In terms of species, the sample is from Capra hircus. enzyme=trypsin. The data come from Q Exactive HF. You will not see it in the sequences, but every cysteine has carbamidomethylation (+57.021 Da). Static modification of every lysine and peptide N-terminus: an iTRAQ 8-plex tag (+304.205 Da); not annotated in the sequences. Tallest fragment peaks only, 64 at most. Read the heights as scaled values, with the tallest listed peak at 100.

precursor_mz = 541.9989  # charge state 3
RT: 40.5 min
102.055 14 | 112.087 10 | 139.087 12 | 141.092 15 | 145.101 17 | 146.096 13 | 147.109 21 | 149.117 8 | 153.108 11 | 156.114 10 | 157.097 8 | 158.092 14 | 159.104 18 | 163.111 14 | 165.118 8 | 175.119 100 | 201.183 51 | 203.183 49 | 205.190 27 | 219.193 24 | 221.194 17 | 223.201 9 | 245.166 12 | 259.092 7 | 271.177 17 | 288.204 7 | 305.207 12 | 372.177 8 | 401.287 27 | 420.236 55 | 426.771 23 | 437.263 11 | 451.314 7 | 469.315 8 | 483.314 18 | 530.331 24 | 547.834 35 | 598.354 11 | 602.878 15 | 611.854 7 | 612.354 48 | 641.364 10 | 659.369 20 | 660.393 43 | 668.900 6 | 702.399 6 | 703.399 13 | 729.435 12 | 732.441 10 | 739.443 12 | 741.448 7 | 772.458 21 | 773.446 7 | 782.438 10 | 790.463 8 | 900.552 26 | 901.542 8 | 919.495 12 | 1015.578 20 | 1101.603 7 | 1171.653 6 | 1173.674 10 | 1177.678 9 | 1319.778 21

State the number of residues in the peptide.
The peptide has 8 residues.

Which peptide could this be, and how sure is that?
DKLEEILR
Certainty: strong

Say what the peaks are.
175.119	y1
288.204	y2
401.287	y3
530.331	y4
659.369	y5
772.458	y6
602.878	y7(2+)
420.236	b1
426.771	b2(2+)
483.314	b3(2+)
547.834	b4(2+)
612.354	b5(2+)
668.900	b6(2+)
158.092	y1-NH3
271.177	y2-NH3
641.364	y5-H2O
1319.778	b6-NH3
660.393	b6-NH3(2+)
259.092	int. EE
372.177	int. LEE
102.055	imm(E)
112.087	imm(R-NH3)

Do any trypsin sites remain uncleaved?
1, C-terminal to K2.

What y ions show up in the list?
y1, y2, y3, y4, y5, y6 and y7.